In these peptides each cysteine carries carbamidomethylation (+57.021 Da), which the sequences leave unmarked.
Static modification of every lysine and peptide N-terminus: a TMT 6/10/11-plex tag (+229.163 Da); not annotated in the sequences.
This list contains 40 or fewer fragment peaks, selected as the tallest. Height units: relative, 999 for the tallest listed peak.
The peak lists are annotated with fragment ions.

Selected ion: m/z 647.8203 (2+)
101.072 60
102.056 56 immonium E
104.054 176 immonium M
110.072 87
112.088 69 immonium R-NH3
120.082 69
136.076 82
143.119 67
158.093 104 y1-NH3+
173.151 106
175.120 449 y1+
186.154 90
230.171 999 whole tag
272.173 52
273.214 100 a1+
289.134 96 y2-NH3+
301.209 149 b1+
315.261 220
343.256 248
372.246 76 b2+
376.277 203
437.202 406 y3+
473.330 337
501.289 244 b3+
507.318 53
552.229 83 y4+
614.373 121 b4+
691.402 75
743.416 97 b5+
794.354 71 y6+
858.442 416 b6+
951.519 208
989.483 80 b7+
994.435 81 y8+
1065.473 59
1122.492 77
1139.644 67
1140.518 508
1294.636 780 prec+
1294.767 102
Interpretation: AAEIEDMMR
Estimated confidence: almost certain
Lower-ranked matches: none
PTMs: only the fixed ones
Share of listed intensity explained: 63%
Organism: Cupriavidus necator
Observed mass: 1293.626 Da
Order not fixed by the main ion series: none

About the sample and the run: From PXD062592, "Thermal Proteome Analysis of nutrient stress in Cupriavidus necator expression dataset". Source species: Cupriavidus necator H16. Conditions of this sample: strain: H16; material: cells. For digestion, trypsin was used. These spectra were measured on Q Exactive. Where isotope peaks gave a fragment's charge, it was converted to its singly charged m/z.